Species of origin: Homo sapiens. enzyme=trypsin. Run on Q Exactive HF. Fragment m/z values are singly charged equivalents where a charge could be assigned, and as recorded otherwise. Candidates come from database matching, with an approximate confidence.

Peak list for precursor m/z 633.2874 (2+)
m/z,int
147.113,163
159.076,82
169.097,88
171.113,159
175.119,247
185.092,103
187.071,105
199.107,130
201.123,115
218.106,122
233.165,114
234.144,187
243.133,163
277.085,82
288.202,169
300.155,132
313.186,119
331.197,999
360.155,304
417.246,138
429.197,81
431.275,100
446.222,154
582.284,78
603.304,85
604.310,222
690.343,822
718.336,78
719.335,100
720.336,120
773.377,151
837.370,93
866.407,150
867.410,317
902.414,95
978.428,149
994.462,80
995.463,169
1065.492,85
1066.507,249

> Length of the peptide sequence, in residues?
11 residues long.

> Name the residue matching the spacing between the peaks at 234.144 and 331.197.
Delta = 97.053; match: proline (P) (residue mass 97.053).

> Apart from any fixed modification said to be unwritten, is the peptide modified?
Yep: oxidation on M5.

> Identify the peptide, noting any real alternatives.
ADIEM(ox)PFDPSK
Certainty: secure

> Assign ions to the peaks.
  331.197 y3
  690.343 y6
  360.155 internal PFD
  234.144 y2
  147.113 y1
  243.133 internal IE
  446.222 y4
  773.377 y7-CH4SO
  300.155 b3
  313.186 y3-H2O
  187.071 b2
  185.092 internal PS
  277.085 internal EM(ox)
  159.076 a2
  429.197 b4

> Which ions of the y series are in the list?
y1, y2, y3, y4 and y6.